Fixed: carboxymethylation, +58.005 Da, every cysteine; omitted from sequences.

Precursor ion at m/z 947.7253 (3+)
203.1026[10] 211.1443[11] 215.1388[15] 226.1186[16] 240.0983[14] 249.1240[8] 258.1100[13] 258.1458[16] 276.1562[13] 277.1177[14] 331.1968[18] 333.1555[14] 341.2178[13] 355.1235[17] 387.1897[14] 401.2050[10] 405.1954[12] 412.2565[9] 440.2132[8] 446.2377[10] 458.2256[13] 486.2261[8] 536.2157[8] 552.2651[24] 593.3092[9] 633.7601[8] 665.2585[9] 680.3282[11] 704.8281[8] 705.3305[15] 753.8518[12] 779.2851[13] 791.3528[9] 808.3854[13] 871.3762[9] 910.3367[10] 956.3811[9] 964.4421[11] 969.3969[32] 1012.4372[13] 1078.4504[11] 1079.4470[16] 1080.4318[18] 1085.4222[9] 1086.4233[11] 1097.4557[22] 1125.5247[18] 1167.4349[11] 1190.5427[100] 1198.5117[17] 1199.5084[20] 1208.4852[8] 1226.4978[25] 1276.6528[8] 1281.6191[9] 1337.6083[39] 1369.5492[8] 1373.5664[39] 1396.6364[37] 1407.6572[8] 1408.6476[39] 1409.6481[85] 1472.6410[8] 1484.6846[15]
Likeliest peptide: TTPQYM(ox)ENMEQVFEQCQQFEEK
Confidence in the match: 0.55
Could also be: TTPQYMENM(ox)EQVFEQCQQFEEK, 0.45
Too few site-determining ions to place the modification firmly.
Observed mass: 2840.154 Da
Fragment matches, assuming the first:
m/z 276.1562: y2
m/z 405.1954: y3
m/z 552.2651: y4
m/z 680.3282: y5
m/z 808.3854: y6
m/z 969.3969: y7
m/z 1097.4557: y8
m/z 1226.4978: y9
m/z 1373.5664: y10
m/z 1472.6410: y11
m/z 203.1026: b2
m/z 1369.5492: b11
m/z 258.1458: y2-18
m/z 387.1897: y3-18
m/z 791.3528: y6-17
m/z 1079.4470: y8-18
m/z 1080.4318: y8-17
m/z 1208.4852: y9-18
m/z 536.2157: int. PQYM(ox)
m/z 665.2585: int. PQYM(ox)E

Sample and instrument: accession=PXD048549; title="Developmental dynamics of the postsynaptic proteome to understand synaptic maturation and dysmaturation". Species in the dataset: Callithrix jacchus and Mus musculus. The study tracks how the protein composition of the postsynaptic density changes during brain development in mice (2 to 12 weeks) and common marmosets (0 to 24 months) using label-free proteomics of purified postsynaptic density fractions. This dataset holds a single marmoset brain run, so it supports no within-dataset comparison. Experimental condition: health: normal; time: adult; extract: postsynaptic density fraction. Proteins were proteolysed with trypsin. These are HCD spectra acquired on Q Exactive HF-X.